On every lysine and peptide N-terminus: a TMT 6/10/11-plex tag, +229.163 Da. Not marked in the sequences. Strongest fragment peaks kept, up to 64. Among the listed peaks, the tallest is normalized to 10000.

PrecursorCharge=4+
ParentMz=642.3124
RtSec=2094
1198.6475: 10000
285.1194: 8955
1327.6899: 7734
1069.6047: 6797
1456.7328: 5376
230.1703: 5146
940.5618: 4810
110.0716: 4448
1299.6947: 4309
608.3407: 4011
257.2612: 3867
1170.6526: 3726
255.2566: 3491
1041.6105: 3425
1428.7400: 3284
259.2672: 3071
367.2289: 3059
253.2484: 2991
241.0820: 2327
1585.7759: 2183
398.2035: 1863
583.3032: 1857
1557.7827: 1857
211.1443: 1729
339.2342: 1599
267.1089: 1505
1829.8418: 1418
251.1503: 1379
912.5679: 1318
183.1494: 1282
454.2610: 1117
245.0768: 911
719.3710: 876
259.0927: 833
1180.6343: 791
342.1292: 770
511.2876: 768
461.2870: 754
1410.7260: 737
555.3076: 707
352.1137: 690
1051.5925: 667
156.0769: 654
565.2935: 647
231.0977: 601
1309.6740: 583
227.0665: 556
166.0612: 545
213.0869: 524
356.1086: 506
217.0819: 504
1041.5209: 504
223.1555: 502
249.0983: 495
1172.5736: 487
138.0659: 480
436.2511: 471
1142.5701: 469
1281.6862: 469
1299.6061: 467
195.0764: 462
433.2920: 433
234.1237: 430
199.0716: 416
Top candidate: HSEKEEEEEEDEPLIHE - secure, 99%
Modified residues: only the fixed ones
Precursor error: +3.1 ppm
Explained intensity: 83%
Cleavages seen: 14 of 16
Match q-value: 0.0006
Protein match: Cupin type-1 domain-containing protein (KIW84_061704, A0A9D4W4Y0)
Taxon: Pisum sativum
Peptide ends: one end was not made by the enzyme
Fragment annotation: 1198.6475: b6, 285.1194: y2, 1327.6899: b7, 1069.6047: b5, 1456.7328: b8, 230.1703: tag ion, 940.5618: b4, 110.0716: H immonium, 1299.6947: a7, 608.3407: y5, 1170.6526: a6, 1041.6105: a5, 1428.7400: a8, 367.2289: b1, 241.0820: int. EE-18, 1585.7759: b9, 398.2035: y3, 583.3032: b3, 1557.7827: a9, 211.1443: int. PL, 339.2342: a1, 267.1089: y2-18, 1829.8418: b11, 251.1503: int. IH, 912.5679: a4, 183.1494: int. PL-28, 454.2610: b2, 245.0768: int. ED, 719.3710: y6-18, 259.0927: int. EE, 1180.6343: b6-18, 342.1292: int. DEP, 511.2876: y4, 461.2870: int. PLIH, 555.3076: a3, 1051.5925: b5-18, 565.2935: b3-18, 231.0977: int. EE-28, 1309.6740: b7-18, 227.0665: int. ED-18, 217.0819: int. SE, 223.1555: int. IH-28, 436.2511: b2-18, 199.0716: int. SE-18

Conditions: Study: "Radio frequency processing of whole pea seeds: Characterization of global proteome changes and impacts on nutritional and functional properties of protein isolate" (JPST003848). Organism(s): Lathyrus oleraceus subsp. oleraceus. Experimental condition: material: seed protein isolate. Proteins were proteolysed with trypsin. For these measurements the instrument was Q Exactive.